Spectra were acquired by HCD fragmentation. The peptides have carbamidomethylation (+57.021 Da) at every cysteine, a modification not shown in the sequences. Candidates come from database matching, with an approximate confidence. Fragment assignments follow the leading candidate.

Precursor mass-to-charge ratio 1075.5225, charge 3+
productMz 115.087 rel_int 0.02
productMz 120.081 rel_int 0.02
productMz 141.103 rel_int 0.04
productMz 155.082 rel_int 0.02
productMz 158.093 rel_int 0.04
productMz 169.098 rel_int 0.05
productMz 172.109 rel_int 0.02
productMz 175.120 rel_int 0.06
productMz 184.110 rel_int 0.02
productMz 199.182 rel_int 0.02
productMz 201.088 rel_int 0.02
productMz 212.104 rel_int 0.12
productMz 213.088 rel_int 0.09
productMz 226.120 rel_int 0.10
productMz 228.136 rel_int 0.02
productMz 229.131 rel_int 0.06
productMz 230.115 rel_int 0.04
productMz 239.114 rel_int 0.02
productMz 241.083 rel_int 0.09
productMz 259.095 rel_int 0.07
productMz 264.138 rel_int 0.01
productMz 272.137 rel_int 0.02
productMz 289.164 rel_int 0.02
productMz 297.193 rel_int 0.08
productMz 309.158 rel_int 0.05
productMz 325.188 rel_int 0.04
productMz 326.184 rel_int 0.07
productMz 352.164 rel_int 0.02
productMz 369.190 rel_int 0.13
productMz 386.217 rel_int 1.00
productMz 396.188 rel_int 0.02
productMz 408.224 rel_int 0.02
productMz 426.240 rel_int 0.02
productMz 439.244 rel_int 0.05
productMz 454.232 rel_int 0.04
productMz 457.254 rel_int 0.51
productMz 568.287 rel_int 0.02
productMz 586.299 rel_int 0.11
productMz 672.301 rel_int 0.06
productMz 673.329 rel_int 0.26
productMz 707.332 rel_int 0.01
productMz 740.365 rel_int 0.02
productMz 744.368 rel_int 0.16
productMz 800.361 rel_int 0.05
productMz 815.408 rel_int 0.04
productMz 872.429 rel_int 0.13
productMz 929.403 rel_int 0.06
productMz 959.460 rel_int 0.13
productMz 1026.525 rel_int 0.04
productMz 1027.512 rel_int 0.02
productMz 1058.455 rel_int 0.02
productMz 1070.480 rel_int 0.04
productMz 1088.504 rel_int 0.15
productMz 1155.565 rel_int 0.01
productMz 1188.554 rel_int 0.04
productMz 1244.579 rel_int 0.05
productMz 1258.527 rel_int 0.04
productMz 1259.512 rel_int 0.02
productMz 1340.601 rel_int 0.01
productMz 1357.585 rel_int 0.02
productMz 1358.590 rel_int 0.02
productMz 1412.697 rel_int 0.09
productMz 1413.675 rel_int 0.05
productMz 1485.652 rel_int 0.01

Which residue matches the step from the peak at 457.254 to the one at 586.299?
Here the gap is 129.045, a match for glutamate (E) with its residue mass of 129.043.

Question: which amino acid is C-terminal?
Arginine [R].

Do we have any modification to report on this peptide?
Negative.

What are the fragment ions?
175.120: y1
289.164: y3
386.217: y4
457.254: y5
229.131: y5²⁺
586.299: y6
673.329: y7
744.368: y8
815.408: y9
872.429: y10
959.460: y11
1088.504: y12
1244.579: y14
1412.697: y16
1026.525: b10
1155.565: b11
1413.675: b13
158.093: y1-NH3
272.137: y3-NH3
369.190: y4-NH3
568.287: y6-H2O
1070.480: y12-H2O
199.182: a2
141.103: internal PA-CO
155.082: internal PG
169.098: internal PA
184.110: internal PN-CO
201.088: internal AE
212.104: internal PN
226.120: internal PAG
228.136: internal VQ
230.115: internal QT
241.083: internal EE-H2O
259.095: internal EE
309.158: internal PPN
325.188: internal PAGV
396.188: internal PPNS
426.240: internal VQTP
454.232: internal PAGVE
672.301: internal PPNSFE
120.081: imm. F

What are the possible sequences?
{"LLPPNSFEGAEEEAVQTPAGVESGAASEAPGGR": "almost certain, 99%"}

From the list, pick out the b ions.
b10, b11 and b13.

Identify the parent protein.
LBH domain-containing protein 1 (LBHD1, Q9BQE6), residues 198 to 230.